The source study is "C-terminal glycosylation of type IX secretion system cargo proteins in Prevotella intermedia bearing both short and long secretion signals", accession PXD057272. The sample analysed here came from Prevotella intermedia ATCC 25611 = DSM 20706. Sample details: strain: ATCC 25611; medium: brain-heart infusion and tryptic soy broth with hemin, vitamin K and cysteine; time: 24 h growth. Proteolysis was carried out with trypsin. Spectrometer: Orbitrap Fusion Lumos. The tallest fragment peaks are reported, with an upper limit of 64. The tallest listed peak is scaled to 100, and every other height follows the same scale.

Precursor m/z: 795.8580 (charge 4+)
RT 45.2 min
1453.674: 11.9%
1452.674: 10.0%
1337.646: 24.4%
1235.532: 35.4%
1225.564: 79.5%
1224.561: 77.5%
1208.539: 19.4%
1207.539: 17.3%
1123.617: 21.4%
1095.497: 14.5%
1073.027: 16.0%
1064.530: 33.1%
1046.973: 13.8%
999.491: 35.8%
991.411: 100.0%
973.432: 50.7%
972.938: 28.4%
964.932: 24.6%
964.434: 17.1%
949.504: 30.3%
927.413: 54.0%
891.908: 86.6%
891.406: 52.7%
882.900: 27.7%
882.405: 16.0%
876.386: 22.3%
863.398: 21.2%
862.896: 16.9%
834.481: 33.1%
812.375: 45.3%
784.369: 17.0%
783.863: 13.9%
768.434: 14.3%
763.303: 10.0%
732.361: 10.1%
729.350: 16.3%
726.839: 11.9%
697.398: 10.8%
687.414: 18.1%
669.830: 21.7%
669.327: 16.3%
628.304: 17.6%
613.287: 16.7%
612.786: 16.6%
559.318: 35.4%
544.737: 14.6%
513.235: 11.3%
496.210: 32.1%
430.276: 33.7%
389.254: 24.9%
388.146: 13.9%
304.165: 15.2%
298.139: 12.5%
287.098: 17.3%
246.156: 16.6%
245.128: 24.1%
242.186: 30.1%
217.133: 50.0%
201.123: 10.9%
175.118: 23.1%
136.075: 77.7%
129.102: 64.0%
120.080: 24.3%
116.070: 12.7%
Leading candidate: IDRNETM(ox)DPFYGTGNDIC(cam)DDFKEALAR isolated at M+1
Posterior probability: 90%
Could also be: none
Mods: oxidation on M7 and carbamidomethylation on C18; Formula: C134H203N37O49S2; Explained intensity: 80%; Backbone bonds with an ion: 21 of 26; Measured neutral mass: 3179.403 Da (M+1 peak); Stretches of unproven order: I1-E5, A24-L25
Marked peaks: immonium F at 120.080, immonium Y at 136.075, y1 at 175.118, a2 at 201.123, internal PF-CO at 217.133, internal PF at 245.128, y2 at 246.156, internal GND at 287.098, internal TGND at 388.146, y4 at 430.276, b8++ at 496.210, b9++ at 544.737, y5 at 559.318, y10++ at 612.786, y10++ M+1 at 613.287, b5 at 628.304, y11++ at 669.327, y11++ M+1 at 669.830, y6 at 687.414, y12++ at 726.839, b6 at 729.350, y13++ at 783.863, y13++ M+1 at 784.369, y14++ at 812.375, y7 at 834.481, y15++ at 862.896, y15++ M+1 at 863.398, b7 at 876.386, y16-H2O++ at 882.405, y16-NH3++ at 882.900, y16++ at 891.406, y16++ M+1 at 891.908, b8-CH4SO at 927.413, y8 at 949.504, y17++ at 972.938, y17++ M+1 at 973.432, b8 at 991.411, y9 at 1064.530, y10-NH3 at 1207.539, y10-NH3 M+1 at 1208.539, y10 at 1224.561, y10 M+1 at 1225.564, b10 at 1235.532, y11 at 1337.646, y12 at 1452.674, y12 M+1 at 1453.674